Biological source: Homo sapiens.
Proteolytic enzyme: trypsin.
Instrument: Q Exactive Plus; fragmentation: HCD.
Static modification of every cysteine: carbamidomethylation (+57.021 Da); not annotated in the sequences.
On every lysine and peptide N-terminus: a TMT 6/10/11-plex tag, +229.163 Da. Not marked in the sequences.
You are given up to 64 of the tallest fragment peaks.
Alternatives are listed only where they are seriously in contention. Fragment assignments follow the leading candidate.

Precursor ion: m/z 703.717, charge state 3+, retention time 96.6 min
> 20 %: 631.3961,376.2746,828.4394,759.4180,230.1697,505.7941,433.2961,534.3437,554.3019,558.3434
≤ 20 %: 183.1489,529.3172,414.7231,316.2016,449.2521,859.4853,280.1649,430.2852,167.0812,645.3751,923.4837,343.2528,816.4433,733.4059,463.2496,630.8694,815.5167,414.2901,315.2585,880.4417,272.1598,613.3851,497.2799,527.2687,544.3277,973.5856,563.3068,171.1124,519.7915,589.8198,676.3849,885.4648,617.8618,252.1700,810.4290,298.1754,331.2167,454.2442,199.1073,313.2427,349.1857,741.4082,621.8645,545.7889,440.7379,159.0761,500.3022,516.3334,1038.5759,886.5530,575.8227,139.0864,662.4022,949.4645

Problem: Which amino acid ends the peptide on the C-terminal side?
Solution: Lysine, i.e. K.

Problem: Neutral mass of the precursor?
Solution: With 1.00728 as the proton mass, (m/z − 1.00728) × 3 = 2108.129 Da.

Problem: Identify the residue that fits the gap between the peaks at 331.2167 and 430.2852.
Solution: The difference is 99.0685, which corresponds to valine (V), residue mass 99.0684.

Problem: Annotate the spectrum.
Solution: 376.2746 [y1+] | 433.2961 [y2+] | 534.3437 [y3+] | 631.3961 [y4+] | 316.2016 [y4++] | 815.5167 [y6+] | 886.5530 [y7+] | 973.5856 [y8+] | 331.2167 [b1+] | 430.2852 [b2+] | 558.3434 [b3+] | 645.3751 [b4+] | 759.4180 [b5+] | 516.3334 [y3-H2O+] | 613.3851 [y4-H2O+] | 741.4082 [b5-H2O+] | 828.4394 [b6-H3PO4+] | 1038.5759 [b8-H3PO4+] | 159.0761 [internal SA] | 171.1124 [internal PT-CO] | 199.1073 [internal PT] | 272.1598 [internal ISA] | 280.1649 [internal PIS-H2O] | 298.1754 [internal PIS] | 230.1697 [cleaved tag]

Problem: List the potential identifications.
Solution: TVQSNS[Phospho]PISALAPTGK - confident